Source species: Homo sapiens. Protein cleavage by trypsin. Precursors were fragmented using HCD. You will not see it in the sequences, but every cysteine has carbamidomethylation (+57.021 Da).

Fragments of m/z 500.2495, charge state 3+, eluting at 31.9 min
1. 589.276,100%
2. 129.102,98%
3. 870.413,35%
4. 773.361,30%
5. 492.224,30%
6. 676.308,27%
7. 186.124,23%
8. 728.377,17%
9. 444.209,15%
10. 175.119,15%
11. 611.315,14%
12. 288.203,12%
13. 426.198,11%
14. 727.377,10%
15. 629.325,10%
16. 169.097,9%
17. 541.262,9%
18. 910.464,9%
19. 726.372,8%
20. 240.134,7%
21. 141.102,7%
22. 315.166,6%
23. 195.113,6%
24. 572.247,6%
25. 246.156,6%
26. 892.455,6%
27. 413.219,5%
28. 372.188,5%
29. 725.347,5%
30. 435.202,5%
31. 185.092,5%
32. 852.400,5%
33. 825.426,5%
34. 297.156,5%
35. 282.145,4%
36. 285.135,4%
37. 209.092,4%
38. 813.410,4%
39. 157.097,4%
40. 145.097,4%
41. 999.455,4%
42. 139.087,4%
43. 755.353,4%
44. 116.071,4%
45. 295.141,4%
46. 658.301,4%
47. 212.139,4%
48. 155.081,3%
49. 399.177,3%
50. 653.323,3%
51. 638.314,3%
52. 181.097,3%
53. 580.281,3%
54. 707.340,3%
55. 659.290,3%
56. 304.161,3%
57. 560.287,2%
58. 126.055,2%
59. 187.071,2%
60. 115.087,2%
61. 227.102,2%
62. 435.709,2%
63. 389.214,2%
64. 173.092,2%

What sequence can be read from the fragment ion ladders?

Converting the precursor at m/z 500.2495 (3+) to neutral mass gives 1497.727 Da.

y series, read from the C-terminus, beginning at water plus a proton (19.018):
y1 175.119: +156.101 = R
y2 304.161: +129.042 = E
y3 435.202: +131.041 = M
y4 492.224: +57.022 = G
y5 589.276: +97.052 = P
y6 676.308: +87.032 = S
y7 773.361: +97.053 = P
y8 870.413: +97.052 = P
y9 999.455: +129.042 = E
From: last y ion; to: whole peptide (MH+); difference: 499.28 = an open gap

b series, N-terminal residue first, counted from a proton (1.007):
b2 186.124: +185.117 = a gap, perhaps G + K
b? 372.188: +186.064 = a gap, perhaps W, or A + D, or E + G
b? 629.325: +257.137 = a gap, perhaps E + K, or R + T
b? 726.372: +97.047 = P
b? 910.464: +184.092 = a gap, perhaps P + S

Given the precursor mass, the b ion at 372.188 and the y ion at 999.455 break bonds that are 128.10 apart: K

Putting the steps together: {185.117}{186.064}KEPPSPGMER. This is not a full sequence.

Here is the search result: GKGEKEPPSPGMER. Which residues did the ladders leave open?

Gap 185.117 -> GK (185.116)
Gap 186.064 -> GE (186.064)
Total: 1497.725 Da calculated, 1497.727 Da from the precursor.

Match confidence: almost certain
Fragment matches:
mz,ion
175.119,y1+
304.161,y2+
435.202,y3+
492.224,y4+
589.276,y5+
295.141,y5++
676.308,y6+
773.361,y7+
870.413,y8+
435.709,y8++
999.455,y9+
186.124,b2+
372.188,b4+
629.325,b6+
315.166,b6++
726.372,b7+
910.464,b9+
572.247,y5-NH3+
658.301,y6-H2O+
755.353,y7-H2O+
852.400,y8-H2O+
169.097,b2-NH3+
611.315,b6-H2O+
892.455,b9-H2O+
155.081,PG internal
157.097,PS-CO internal
185.092,PS internal
187.071,GE internal
195.113,PP internal
209.092,EP-H2O internal
227.102,EP internal
282.145,PPS internal
444.209,GEKE internal